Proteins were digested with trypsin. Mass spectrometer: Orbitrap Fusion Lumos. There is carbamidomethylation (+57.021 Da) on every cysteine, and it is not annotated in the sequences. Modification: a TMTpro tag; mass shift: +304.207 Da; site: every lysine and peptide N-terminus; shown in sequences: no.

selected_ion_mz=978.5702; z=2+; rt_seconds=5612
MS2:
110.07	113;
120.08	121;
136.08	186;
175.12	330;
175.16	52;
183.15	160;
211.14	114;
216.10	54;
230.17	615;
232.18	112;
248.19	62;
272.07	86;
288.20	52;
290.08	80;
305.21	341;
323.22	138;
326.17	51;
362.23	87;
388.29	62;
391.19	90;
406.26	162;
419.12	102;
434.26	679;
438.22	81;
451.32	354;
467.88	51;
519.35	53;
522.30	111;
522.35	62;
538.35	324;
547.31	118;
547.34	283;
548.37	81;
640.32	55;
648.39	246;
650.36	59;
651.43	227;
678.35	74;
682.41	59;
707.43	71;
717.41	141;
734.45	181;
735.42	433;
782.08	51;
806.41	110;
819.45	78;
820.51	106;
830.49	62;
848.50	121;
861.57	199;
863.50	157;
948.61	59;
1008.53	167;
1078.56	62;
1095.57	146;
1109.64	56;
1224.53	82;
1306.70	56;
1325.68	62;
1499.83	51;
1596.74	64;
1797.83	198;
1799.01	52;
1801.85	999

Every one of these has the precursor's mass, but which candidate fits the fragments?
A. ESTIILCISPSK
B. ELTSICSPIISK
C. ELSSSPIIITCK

B

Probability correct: 0.99
Marked peaks: 305.21: whole tag, 406.26: a1, 434.26: b1, 451.32: y1, 519.35: a2, 538.35: y2, 547.34: b2, 648.39: b3, 651.43: y3, 717.41: b4-H2O, 735.42: b4, 820.51: a5, 830.49: b5-H2O, 848.50: b5, 861.57: y5, 948.61: y6, 1008.53: b6, 1095.57: b7